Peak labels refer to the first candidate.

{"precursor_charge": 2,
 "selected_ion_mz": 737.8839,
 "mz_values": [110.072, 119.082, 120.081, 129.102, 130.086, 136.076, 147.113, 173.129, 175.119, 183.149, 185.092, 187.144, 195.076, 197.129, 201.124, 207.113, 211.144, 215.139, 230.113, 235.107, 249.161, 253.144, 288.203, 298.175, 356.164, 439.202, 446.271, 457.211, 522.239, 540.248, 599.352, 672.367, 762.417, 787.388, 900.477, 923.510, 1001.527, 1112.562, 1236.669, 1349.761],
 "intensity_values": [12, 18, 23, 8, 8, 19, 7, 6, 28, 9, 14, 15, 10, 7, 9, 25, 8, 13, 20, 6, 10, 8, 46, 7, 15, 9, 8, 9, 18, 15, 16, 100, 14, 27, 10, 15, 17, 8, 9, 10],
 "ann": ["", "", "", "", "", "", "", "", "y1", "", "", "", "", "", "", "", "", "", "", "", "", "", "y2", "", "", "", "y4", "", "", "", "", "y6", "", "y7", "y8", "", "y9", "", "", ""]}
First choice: C(cam)VLTTIDPETGIR (prob. 99%)
Calculated monoisotopic mass: 1473.7497 Da | Share of listed intensity explained: 37% | Backbone bonds with an ion: 7 of 12 | Order taken from the database: C1-T4, P8-E9, T10-G11

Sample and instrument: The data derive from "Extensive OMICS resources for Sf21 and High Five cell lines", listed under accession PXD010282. Species listed for the study: Spodoptera frugiperda and Trichoplusia ni. Experimental condition: strain: Sf21; material: cells; extract: tryptic peptides, high pH reversed-phase prefractionated; method: MaxQuant Andromeda peak list, HCD FTMS. For digestion, trypsin was used. Charge deconvolution was applied to those fragments whose charge was readable.